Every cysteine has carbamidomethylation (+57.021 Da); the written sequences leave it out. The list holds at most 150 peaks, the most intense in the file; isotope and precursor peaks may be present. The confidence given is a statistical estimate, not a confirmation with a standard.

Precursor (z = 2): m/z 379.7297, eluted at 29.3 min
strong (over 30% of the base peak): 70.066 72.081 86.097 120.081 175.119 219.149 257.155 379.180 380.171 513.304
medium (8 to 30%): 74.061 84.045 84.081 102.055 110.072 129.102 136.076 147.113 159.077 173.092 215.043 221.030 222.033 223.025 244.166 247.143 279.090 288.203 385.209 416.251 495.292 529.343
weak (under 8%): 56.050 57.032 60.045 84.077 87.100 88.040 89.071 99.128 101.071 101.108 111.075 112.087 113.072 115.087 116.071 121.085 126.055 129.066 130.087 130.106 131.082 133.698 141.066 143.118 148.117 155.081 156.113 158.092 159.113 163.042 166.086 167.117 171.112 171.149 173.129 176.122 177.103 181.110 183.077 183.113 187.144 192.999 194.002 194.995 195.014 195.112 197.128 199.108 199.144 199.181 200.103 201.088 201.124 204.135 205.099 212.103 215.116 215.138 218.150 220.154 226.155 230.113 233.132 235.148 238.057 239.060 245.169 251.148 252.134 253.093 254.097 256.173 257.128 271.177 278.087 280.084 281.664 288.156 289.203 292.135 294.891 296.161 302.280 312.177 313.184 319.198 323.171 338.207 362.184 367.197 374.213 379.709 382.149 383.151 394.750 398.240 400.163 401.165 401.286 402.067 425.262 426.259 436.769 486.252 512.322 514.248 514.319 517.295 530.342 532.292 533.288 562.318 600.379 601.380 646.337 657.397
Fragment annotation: 74.061 a1 | 84.045 imm(Q-NH3) | 86.097 imm(L/I) | 87.100 imm(L/I) M+1 | 101.071 imm(Q) | 112.087 imm(R-NH3) | 131.082 a2 | 141.066 b2-H2O | 158.092 y1-NH3 | 159.077 b2 | 175.119 y1 | 176.122 y1 M+1 | 212.103 b3-H2O | 230.113 b3 | 271.177 y2-NH3 | 288.203 y2 | 401.286 y3 | 512.322 y4-NH3 | 529.343 y4 | 530.342 y4 M+1 | 600.379 y5 | 601.380 y5 M+1 | 657.397 y6
Match: TGAQLLR (prob. 0.99)
Modified residues: none
Calculated monoisotopic mass: 757.4446 Da
Intensity explained: 15%
Cleavages seen: 6 of 6
Source protein: UBX domain-containing protein (Esi_0036_0093, D8LLD2)
Protein positions: 359-365
Taxon: Ectocarpus siliculosus
Precursor neutral mass: 757.445 Da
Order taken from the database: none

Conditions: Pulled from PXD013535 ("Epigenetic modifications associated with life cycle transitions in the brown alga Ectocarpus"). In terms of species, the sample is from Ectocarpus siliculosus. Sample conditions: strain: Ec32; material: histones from isolated nuclei; extract: acid-extracted histones, SDS-PAGE gel band, protease digest. The digestion used trypsin. Mass spectrometer Q Exactive HF-X, fragmentation HCD.